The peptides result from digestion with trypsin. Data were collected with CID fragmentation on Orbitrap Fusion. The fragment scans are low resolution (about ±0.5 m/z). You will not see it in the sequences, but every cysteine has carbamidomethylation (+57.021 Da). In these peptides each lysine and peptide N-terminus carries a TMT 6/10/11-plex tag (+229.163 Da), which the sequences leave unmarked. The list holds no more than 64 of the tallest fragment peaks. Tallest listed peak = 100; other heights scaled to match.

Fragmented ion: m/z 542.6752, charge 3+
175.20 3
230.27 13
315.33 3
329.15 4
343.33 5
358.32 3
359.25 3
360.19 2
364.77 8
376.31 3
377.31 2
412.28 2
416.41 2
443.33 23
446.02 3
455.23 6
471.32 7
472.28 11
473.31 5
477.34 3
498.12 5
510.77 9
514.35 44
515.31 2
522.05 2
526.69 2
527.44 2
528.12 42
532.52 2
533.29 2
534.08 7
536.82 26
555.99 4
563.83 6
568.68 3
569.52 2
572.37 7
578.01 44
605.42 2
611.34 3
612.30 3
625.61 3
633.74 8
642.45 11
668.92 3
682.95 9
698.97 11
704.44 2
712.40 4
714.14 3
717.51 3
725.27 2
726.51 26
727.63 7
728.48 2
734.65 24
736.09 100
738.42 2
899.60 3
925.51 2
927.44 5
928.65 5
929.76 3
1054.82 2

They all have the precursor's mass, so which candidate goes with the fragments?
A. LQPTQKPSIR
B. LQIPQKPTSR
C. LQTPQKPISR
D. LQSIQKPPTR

LQTPQKPISR, choice C. Matched ions (b and y): 9 for A, 10 for B, 12 for C and 6 for D.

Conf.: 99%
Identified fragments: 175.20 y1, 472.28 y4, 1054.82 y7, 528.12 y7++, 642.45 y9++, 343.33 b1, 471.32 b2, 572.37 b3, 578.01 b6++, 682.95 b8++, 726.51 b9++, 315.33 a1, 443.33 a2, 633.74 y9-H2O++ or y9-NH3++, 536.82 parent-H2O+++